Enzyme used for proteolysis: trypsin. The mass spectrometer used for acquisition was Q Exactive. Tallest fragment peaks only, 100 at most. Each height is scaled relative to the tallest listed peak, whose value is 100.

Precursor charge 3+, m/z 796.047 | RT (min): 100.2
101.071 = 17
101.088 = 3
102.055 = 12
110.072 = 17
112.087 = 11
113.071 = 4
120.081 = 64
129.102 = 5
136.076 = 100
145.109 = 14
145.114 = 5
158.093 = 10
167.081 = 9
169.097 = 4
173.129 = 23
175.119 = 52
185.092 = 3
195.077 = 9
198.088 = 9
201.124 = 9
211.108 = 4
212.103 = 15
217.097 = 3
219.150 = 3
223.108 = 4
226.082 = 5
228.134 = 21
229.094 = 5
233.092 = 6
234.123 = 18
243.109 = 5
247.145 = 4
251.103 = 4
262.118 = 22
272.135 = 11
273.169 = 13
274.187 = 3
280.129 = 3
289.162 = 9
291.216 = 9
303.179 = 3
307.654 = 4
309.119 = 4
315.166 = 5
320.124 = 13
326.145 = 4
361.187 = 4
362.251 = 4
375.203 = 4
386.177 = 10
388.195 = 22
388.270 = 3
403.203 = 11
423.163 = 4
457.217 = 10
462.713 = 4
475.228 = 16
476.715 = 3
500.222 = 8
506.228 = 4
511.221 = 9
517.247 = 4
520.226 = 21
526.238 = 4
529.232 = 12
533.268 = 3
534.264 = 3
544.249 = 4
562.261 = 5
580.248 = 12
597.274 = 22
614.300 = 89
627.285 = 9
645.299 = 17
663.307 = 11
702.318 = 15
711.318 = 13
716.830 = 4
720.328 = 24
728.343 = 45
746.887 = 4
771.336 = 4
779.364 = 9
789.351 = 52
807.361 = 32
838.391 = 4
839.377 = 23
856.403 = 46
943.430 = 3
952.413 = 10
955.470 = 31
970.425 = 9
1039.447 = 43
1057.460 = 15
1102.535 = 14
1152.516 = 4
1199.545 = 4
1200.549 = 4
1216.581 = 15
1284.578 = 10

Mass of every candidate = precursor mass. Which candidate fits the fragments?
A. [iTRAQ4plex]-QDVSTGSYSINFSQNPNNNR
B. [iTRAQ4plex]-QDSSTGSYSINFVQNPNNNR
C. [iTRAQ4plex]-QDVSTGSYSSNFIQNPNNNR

B
Ion matches (b and y): 12 for A, 21 for B and 11 for C.

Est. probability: 99%
Assignments: 101.071 imm. Q | 112.087 imm. R-NH3 | 120.081 imm. F | 136.076 imm. Y | 145.109 whole tag | 158.093 y_1-NH3 | 173.129 int(SI-CO) | 175.119 y_1 | 201.124 int(SI) | 212.103 int(NP) | 219.150 int(FV-CO) | 223.108 int(SY-CO) | 228.134 int(IN) | 229.094 int(NN) | 233.092 int(SY-H2O) | 234.123 int(NF-CO) | 243.109 int(QN) | 247.145 int(FV) | 251.103 int(SY) | 262.118 int(NF) | 272.135 y_2-NH3 | 273.169 b_1 | 289.162 y_2 | 307.654 y_5^2+ | 315.166 int(SIN) | 326.145 int(NPN) | 361.187 int(NFV) | 375.203 int(INF) | 386.177 y_3-NH3 | 388.195 b_2 | 403.203 y_3 | 457.217 b_3-H2O | 475.228 b_3 | 500.222 y_4-NH3 | 517.247 y_4 | 534.264 a_4 | 544.249 b_4-H2O | 562.261 b_4 | 597.274 y_5-NH3 | 614.300 y_5 | 645.299 b_5-H2O | 663.307 b_5 | 702.318 b_6-H2O | 711.318 y_6-NH3 | 720.328 b_6 | 728.343 y_6 | 779.364 a_7 | 789.351 b_7-H2O | 807.361 b_7 | 839.377 y_7-NH3 | 856.403 y_7 | 952.413 b_8-H2O | 955.470 y_8 | 970.425 b_8 | 1039.447 b_9-H2O | 1057.460 b_9 | 1102.535 y_9 | 1216.581 y_10 | 1284.578 b_11